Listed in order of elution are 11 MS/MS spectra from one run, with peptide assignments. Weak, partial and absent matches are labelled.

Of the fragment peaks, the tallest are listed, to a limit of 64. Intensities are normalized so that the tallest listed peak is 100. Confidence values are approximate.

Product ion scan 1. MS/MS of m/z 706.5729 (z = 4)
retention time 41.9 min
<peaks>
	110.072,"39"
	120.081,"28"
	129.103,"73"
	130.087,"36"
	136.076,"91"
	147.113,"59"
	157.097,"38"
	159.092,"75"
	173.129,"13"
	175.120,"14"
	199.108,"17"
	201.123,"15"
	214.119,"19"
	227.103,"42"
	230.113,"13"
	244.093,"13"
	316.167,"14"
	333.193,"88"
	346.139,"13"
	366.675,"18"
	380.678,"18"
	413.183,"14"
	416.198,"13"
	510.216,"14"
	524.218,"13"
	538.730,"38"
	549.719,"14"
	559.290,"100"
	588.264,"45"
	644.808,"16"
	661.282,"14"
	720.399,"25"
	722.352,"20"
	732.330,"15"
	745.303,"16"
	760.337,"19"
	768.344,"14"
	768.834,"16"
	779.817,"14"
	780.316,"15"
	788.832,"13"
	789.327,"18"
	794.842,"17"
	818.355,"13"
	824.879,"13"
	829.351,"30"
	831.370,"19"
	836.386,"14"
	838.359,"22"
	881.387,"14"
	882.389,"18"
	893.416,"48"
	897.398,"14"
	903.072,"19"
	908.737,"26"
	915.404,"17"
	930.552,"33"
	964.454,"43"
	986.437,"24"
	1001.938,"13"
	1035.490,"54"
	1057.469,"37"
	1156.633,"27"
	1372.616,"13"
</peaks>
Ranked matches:
- VGGANHSHATQDLYDSIAAGNYPEWK with a sodium ion in place of a proton (+21.982 Da); the site is not settled | 90%
Identified fragments: y4 at 559.290, imm(Y) at 136.076, y2 at 333.193, imm(W) at 159.092, a2 at 129.103, y1 at 147.113, y9 at 1035.490, y7 at 893.416, b12^2 at 588.264, y8 at 964.454, int PE at 227.103, imm(H) at 110.072, b2 at 157.097, y1-17 at 130.087, b16-18^2 at 829.351, y25^3 at 908.737, b16^2 at 838.359, y5 at 722.352, b3 at 214.119, b8^2 at 380.678, int PE-28 at 199.108, b15^2 at 794.842, b10-17 at 915.404, b13^2 at 644.808, int SI at 201.123, int PEW at 413.183, y2-17 at 316.167, y13^2 at 768.344, b9^2 at 416.198, int QD at 244.093, int TQ at 230.113, y14^2 at 824.879, int SI-28 at 173.129, y12 at 1372.616

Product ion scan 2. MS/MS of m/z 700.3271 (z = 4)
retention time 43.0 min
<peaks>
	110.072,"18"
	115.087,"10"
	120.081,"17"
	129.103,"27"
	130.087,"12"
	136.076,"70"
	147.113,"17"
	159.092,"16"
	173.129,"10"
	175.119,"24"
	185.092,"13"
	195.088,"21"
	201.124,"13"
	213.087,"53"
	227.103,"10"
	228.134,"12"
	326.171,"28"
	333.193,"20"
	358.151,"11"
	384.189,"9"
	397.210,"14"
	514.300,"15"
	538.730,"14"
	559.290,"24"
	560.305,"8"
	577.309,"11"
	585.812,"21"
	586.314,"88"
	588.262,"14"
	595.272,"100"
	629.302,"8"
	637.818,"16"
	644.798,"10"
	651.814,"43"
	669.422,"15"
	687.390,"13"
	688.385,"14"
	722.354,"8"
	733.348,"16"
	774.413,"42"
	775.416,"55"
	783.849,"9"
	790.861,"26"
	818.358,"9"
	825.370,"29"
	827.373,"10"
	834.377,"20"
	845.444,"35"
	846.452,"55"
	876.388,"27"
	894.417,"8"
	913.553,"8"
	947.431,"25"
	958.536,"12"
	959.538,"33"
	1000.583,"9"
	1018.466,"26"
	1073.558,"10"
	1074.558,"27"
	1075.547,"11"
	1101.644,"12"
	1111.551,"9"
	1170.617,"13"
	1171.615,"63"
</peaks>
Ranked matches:
- IGGANHSHATQDLYDSIAAGN[Ammonia-loss]YPEWK | 75%
Identified fragments: b12^2 at 595.272, imm(Y) at 136.076, b13^2 at 651.814, b16-18^2 at 825.370, y1-18 at 129.103, y7 at 876.388, b15^2 at 790.861, y9 at 1018.466, y8 at 947.431, y4 at 559.290, b16^2 at 834.377, y2 at 333.193, imm(H) at 110.072, y1 at 147.113, b14^2 at 733.348, imm(W) at 159.092, b3 at 228.134, y1-17 at 130.087, y5 at 722.354

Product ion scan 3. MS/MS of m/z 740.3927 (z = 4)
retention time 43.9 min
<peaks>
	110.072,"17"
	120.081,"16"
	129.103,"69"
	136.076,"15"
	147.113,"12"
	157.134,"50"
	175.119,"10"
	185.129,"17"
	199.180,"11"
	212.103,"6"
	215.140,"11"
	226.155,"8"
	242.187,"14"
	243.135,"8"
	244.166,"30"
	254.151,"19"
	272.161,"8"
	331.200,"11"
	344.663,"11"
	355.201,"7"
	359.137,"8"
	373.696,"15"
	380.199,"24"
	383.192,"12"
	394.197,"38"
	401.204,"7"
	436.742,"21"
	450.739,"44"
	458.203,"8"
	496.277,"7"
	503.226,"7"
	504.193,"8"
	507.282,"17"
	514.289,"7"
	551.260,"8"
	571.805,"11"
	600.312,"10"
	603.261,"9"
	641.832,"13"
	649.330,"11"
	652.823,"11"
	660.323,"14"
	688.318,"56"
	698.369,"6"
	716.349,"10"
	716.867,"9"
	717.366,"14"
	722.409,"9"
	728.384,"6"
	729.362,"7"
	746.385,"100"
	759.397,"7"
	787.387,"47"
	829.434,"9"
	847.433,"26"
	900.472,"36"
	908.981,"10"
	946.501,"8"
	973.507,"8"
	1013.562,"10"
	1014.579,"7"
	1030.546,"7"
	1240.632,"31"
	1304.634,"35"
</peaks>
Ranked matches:
- ALNDHHVLLEGTLLKPNM[Oxidation]VTPGFNSPK | 70%
Identified fragments: y7 at 746.385, y1-18 at 129.103, b6 at 688.318, a2 at 157.134, b7 at 787.387, b8^2 at 450.739, b7^2 at 394.197, b8 at 900.472, y12 at 1304.634, y12-64 at 1240.632, y2 at 244.166, y8 at 847.433, int GTL-18 at 254.151, b2 at 185.129, imm(H) at 110.072, b9^2 at 507.282, imm(F) at 120.081, y7^2 at 373.696, int LK at 242.187, a6 at 660.323, y13^2+i at 717.366, b12-18^2 at 641.832, y1 at 147.113, b6^2 at 344.663, y6 at 649.330, y3 at 331.200, y12^2 at 652.823, int TL at 215.140, b10^2 at 571.805, b11^2 at 600.312, y17^2 at 908.981, b9 at 1013.562, y13^2 at 716.867, int GTL at 272.161, int PNM[Oxidation] at 359.137, int NDHH at 504.193, int LE at 243.135, y9 at 946.501, b5 at 551.260, y2-18 at 226.155, y18^2 at 973.507, a7 at 759.397, int VTPG at 355.201, int LEGT at 401.204, int PGFNS at 503.226, y7-17 at 729.362, b13-18^2 at 698.369, int PN at 212.103

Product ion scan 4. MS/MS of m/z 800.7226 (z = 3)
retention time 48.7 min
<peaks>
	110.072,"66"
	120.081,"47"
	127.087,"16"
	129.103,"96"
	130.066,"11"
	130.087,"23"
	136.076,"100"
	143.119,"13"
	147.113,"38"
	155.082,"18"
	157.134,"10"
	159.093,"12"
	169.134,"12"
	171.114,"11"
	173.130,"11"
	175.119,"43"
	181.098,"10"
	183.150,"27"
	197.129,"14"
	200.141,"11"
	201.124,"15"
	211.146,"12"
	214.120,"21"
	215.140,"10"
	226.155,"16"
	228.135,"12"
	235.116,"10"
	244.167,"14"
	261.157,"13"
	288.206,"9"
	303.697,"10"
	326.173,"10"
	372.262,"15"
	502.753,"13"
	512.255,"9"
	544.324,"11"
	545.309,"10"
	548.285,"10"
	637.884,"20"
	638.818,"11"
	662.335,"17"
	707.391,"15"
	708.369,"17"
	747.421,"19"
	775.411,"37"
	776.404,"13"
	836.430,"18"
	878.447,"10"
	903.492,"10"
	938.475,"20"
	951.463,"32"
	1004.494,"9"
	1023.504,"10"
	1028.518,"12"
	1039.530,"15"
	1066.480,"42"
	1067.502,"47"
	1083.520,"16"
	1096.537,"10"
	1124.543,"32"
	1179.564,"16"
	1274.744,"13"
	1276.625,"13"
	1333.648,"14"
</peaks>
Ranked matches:
- YRVENLYEGPLDDQYAN[Deamidated]AIR | 50%
- YRVENLYEGPLDDQ[Deamidated]YANAIR | 45%
Identified fragments (top candidate): imm(Y) at 136.076, b8 at 1067.502, y1 at 175.119, y9 at 1066.480, b6 at 775.411, b9 at 1124.543, y8 at 951.463, b7 at 938.475, a6 at 747.421, y7 at 836.430, b5 at 662.335, y6 at 708.369, y10 at 1179.564, a8 at 1039.530, y12 at 1333.648, y11 at 1276.625, y11^2 at 638.818, y5 at 545.309, int PLD at 326.173, b4 at 548.285, y2 at 288.206

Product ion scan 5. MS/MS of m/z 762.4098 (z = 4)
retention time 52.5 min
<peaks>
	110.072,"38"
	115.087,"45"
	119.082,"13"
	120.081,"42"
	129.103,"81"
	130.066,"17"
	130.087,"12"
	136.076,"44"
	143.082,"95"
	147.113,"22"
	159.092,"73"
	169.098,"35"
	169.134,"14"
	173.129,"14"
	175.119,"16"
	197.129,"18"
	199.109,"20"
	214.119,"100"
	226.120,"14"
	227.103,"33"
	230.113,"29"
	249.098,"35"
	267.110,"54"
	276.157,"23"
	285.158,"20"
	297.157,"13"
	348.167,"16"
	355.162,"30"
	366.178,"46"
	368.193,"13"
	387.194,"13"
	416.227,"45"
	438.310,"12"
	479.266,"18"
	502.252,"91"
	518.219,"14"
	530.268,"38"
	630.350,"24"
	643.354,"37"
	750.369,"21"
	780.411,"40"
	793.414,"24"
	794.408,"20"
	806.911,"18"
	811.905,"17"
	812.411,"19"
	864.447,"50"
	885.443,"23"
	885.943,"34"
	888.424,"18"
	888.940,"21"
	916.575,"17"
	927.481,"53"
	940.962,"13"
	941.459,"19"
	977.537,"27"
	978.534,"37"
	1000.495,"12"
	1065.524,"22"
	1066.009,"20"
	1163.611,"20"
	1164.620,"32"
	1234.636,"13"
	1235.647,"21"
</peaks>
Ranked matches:
- EHVIKPVIPEKYLDENTIFHLNPSGR selected as M+1 | 99%
Intensity explained: 32%
Bond coverage: 12 of 25
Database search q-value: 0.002
Order not shown by the fragments: E1-H2, K5-I8, P9-Y12, D14-I18, P23-G25
Identified fragments: b2 at 267.110, y8 at 927.481, b3 at 366.178, y4 at 416.227, imm(Y) at 136.076, imm(F) at 120.081, y7 at 780.411, imm(H) at 110.072, y5 at 530.268, y6 at 643.354, b2-18 at 249.098, y18^2 at 1065.524, y13^2 at 750.369, y14^2 at 806.911, b4 at 479.266, b8 at 916.575, b3-18 at 348.167, y1 at 175.119, int VIKP at 438.310

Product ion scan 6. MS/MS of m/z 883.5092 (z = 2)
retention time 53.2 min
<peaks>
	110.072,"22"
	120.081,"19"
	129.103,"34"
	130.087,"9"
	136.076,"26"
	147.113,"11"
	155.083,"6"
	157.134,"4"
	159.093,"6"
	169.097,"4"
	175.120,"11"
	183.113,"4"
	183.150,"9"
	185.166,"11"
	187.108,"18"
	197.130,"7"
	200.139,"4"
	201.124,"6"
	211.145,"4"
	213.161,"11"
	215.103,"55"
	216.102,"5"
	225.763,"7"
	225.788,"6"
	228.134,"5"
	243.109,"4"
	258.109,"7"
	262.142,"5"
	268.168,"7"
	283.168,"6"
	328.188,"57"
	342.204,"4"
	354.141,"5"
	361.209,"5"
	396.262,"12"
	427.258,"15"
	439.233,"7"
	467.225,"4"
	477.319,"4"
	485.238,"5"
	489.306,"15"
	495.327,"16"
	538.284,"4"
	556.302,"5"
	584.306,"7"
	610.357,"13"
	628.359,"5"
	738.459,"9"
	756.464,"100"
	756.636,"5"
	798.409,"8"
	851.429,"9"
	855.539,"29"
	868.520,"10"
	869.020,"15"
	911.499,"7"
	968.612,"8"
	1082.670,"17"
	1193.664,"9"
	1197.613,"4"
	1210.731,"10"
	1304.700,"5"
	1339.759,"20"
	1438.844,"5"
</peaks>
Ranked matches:
- DVLVEQNIVPGIKVDK | 99%
Intensity explained: 69%
Bond coverage: 12 of 15
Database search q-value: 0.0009
Order not shown by the fragments: D1-V2, P10-I12
Identified fragments: y7 at 756.464, b3 at 328.188, b2 at 215.103, y1-18 at 129.103, y8 at 855.539, y12 at 1339.759, a2 at 187.108, y10 at 1082.670, b4 at 427.258, y4 at 489.306, int PGIKVD at 610.357, int PGIK at 396.262, int VL at 213.161, y1 at 147.113, int VL-28 at 185.166, y11 at 1210.731, y7-18 at 738.459, y1-17 at 130.087, y9 at 968.612, b7 at 798.409, int PGI at 268.168, int VP at 197.130, int EQ at 258.109, b8 at 911.499, int PG at 155.083, y2 at 262.142, b5 at 556.302, y3 at 361.209, int NI at 228.134, int EQNI at 485.238, y13 at 1438.844, int LVE at 342.204, b5-18 at 538.284, int QN at 243.109, int NI-28 at 200.139

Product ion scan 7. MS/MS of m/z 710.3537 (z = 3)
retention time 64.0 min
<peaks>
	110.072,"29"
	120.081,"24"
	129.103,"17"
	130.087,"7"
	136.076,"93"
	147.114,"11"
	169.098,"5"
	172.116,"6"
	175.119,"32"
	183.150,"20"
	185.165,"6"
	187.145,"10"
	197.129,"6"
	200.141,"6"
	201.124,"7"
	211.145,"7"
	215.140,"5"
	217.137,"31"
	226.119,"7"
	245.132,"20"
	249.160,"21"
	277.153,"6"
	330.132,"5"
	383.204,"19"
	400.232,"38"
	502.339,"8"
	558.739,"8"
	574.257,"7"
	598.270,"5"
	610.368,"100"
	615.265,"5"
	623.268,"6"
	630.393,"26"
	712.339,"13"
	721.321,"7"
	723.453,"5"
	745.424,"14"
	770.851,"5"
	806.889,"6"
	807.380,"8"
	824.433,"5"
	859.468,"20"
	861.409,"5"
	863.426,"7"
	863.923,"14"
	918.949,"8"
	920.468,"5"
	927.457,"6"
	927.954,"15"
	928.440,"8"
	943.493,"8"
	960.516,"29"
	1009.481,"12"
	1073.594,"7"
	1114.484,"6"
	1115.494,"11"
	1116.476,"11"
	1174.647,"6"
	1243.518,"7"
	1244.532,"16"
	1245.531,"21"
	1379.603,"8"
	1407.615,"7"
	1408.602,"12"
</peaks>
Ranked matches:
- IYQLMDNVDEYIPIPQR + a sodium ion in place of a proton (+21.982 Da) (site open) | 40%
Identified fragments: y5 at 610.368, imm(Y) at 136.076, y3 at 400.232, y1 at 175.119, a2 at 249.160, y3-17 at 383.204, b2 at 277.153, b9 at 1114.484, y6 at 723.453

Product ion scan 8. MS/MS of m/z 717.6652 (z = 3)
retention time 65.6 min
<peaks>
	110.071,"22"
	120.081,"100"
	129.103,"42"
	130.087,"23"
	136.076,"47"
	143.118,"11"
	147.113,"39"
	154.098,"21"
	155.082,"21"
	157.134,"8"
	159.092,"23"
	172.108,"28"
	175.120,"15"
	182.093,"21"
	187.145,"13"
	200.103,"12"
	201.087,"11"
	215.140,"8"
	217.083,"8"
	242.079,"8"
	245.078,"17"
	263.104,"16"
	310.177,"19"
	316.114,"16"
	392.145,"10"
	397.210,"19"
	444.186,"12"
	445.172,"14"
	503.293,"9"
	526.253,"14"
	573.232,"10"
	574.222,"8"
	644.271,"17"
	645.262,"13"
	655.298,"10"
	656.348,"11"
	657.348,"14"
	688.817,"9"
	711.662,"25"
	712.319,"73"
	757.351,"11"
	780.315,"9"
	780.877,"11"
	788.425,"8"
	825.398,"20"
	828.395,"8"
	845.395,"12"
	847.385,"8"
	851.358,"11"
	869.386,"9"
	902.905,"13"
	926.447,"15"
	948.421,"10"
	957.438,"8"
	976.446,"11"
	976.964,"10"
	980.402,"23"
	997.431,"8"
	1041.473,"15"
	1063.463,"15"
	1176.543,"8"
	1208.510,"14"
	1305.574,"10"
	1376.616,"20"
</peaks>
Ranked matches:
- QAFDEAIAELDTLGEESYK and a sodium ion in place of a proton (+21.982 Da), position not fixed by the fragments | 90%
Identified fragments: imm(F) at 120.081, y6 at 712.319, imm(Y) at 136.076, y1-18 at 129.103, y1 at 147.113, a2 at 172.108, p-18^3 at 711.662, y1-17 at 130.087, b2-18 at 182.093, y12 at 1376.616, y7 at 825.398, y2 at 310.177, y3 at 397.210, int DE at 245.078, b6-18 at 644.271, int FD at 263.104, int DEA at 316.114, y9 at 1063.463, y8 at 926.447, b11-17 at 1208.510, y4 at 526.253, b4-17 at 445.172, y16^2 at 902.905, int TL-28 at 187.145, b6-17 at 645.262, b2 at 200.103, b4-18 at 444.186, y15^2 at 845.395, y17^2 at 976.446, int EA at 201.087, b7-18 at 757.351, y14^2 at 780.877, y11 at 1305.574, b5-18 at 573.232, y5 at 655.298, int FDE at 392.145, y12^2 at 688.817, y10 at 1176.543, b9-18 at 957.438, b5-17 at 574.222, int TL at 215.140, int ES at 217.083, b8-18 at 828.395

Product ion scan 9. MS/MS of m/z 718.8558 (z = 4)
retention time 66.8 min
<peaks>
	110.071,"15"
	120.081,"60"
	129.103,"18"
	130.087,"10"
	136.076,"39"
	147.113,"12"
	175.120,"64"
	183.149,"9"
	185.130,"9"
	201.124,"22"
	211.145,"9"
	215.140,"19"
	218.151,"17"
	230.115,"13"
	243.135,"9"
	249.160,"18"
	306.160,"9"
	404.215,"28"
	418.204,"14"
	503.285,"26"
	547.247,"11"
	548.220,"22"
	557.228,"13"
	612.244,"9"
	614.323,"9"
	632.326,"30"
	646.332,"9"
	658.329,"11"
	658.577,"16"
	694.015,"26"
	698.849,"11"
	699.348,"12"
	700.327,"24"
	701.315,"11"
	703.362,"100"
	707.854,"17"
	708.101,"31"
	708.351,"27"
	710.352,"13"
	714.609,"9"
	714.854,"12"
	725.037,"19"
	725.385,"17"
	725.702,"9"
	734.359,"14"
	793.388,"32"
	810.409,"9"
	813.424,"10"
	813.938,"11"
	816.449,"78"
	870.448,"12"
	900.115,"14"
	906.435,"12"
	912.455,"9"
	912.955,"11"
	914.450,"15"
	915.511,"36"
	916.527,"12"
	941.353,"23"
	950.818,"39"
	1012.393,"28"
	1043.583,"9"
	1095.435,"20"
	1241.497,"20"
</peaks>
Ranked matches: no reliable match

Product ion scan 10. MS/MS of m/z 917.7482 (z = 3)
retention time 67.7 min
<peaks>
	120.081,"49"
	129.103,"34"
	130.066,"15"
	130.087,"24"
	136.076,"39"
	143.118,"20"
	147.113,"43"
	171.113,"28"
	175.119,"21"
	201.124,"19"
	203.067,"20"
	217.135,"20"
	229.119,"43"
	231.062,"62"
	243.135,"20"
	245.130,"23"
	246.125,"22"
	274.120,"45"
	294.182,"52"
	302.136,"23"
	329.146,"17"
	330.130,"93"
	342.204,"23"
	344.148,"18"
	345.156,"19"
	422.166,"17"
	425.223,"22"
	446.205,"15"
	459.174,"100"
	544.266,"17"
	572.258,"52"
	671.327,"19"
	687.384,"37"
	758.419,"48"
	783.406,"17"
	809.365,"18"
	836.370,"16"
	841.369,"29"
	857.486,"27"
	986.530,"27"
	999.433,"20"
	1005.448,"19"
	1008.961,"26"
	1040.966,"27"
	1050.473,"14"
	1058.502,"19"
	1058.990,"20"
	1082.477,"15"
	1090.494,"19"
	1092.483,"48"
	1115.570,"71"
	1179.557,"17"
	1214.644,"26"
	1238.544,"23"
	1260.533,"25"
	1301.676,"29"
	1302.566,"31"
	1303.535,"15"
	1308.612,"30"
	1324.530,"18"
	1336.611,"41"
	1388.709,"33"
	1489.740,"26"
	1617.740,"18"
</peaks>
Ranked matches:
- DDVELVAVNDPFISTDYM[Oxidation]TYMFK, carrying a sodium ion in place of a proton (+21.982 Da) at an undetermined site | 90%
Identified fragments: b4 at 459.174, b3 at 330.130, b2 at 231.062, b5 at 572.258, y2 at 294.182, imm(F) at 120.081, b10 at 1092.483, y1 at 147.113, int VE at 229.119, b12 at 1336.611, imm(Y) at 136.076, y1-18 at 129.103, a12 at 1308.612, int VA at 171.113, y17^2 at 1040.966, y17-64^2 at 1008.961, y1-17 at 130.087, y10-64 at 1238.544, int VEL at 342.204, int PF at 245.130, a3 at 302.136, y3 at 425.223, a2 at 203.067, int PF-28 at 217.135, int VA-28 at 143.118, y7 at 999.433, int EL at 243.135, y18^2 at 1090.494, int IS at 201.124, b6 at 671.327, int DVE at 344.148, a5 at 544.266, int AVND[Cation:Na] at 422.166, y6 at 836.370

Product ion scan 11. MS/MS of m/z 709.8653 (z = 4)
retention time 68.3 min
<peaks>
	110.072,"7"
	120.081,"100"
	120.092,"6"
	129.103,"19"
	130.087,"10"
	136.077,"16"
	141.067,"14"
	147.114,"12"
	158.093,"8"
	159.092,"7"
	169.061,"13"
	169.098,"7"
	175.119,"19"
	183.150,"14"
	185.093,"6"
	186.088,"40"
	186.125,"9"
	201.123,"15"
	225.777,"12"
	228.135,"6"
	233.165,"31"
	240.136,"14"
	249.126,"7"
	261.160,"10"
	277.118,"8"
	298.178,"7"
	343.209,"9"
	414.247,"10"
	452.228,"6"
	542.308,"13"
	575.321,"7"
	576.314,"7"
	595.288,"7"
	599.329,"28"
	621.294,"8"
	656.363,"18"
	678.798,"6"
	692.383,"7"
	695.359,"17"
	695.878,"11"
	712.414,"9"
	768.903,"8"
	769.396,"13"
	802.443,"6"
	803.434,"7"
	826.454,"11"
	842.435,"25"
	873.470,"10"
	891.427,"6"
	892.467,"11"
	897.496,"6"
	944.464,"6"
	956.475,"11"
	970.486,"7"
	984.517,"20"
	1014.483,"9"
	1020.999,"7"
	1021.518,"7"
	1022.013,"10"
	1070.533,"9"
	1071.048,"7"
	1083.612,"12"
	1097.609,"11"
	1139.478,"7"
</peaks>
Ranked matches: unidentified

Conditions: Cleavage enzyme: trypsin. Method used for fragmentation: HCD.